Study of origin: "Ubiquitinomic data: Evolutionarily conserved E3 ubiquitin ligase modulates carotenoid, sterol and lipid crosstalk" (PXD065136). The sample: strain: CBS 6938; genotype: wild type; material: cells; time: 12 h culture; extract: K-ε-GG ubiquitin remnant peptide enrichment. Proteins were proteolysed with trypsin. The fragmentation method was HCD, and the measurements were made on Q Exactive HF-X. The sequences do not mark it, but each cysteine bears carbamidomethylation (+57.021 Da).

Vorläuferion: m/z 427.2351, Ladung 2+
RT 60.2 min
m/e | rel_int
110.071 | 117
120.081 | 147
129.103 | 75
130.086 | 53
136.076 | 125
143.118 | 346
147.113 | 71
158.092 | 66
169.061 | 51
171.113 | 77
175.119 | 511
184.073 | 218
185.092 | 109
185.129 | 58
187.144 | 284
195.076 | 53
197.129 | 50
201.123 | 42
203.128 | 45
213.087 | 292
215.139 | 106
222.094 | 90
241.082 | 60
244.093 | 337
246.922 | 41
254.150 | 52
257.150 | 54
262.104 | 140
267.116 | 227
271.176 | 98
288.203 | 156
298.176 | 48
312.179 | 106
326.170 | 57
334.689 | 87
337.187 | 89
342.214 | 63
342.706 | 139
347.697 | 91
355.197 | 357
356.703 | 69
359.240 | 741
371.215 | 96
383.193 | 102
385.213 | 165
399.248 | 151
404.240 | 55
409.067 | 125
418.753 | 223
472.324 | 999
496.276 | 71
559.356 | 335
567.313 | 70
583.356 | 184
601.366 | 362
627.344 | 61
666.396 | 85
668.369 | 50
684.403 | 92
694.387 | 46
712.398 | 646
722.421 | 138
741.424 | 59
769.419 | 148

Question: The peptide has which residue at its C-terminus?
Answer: Arginine, symbol R.

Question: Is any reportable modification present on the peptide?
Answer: No, none.

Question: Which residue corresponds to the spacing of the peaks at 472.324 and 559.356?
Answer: It works out to 87.032, which fits serine (S) (residue mass 87.032).

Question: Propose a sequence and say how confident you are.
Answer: MYSLLAR (fairly confident, 90%); alternatively MYSLALR (doubtful, 5%)

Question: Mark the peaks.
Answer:
m/z 136.076: Y immonium
m/z 158.092: y1-NH3
m/z 175.119: y1
m/z 267.116: a2
m/z 271.176: y5-H2O 2+
m/z 342.214: y3-NH3
m/z 359.240: y3
m/z 472.324: y4
m/z 559.356: y5
m/z 722.421: y6

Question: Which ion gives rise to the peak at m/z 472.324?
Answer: The m/z 472.324 peak is y4, meaning the last 4 residues (LLAR), charge 1+.